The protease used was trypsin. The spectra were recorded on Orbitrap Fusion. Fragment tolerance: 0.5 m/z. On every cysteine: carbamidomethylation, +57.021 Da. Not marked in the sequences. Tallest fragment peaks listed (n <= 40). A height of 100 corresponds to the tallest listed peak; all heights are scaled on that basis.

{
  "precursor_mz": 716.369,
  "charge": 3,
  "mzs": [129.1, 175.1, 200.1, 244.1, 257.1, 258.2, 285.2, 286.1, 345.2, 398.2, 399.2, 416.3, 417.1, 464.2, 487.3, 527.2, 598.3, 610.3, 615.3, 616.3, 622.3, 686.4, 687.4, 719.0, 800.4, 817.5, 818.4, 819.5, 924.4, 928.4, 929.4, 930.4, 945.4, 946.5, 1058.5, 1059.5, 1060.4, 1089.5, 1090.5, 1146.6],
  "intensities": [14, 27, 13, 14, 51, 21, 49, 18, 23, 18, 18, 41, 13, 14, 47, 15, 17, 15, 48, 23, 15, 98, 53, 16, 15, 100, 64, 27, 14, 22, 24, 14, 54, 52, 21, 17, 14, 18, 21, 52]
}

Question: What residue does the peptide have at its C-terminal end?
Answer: Arginine [R].

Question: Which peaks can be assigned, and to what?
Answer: 175.1 -> y1 +R, 345.2 -> y3 +GL, 416.3 -> y4 +A, 487.3 -> y5 +A, 615.3 -> y6 +Q, 686.4 -> y7 +A, 817.5 -> y8 +M, 945.4 -> y9 +Q, 1058.5 -> y10 +L, 244.1 -> b2 +DK, 257.1 -> b5^2+ +APT, 1089.5 -> b10, 398.2 -> y4-18, 598.3 -> y6-17, 800.4 -> y8-17, 928.4 -> y9-17, 924.4 -> b9-18, 417.1 -> y4 13C, 616.3 -> y6 13C, 687.4 -> y7 13C, 818.4 -> y8 13C, 1059.5 -> y10 13C

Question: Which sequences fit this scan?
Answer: DKAPTAQETFLQMAQAAGLR (0.99)

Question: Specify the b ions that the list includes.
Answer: b2, b5 and b10.

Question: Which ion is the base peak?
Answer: m/z 817.5 is y8: the last 8 residues (MAQAAGLR), charge 1+.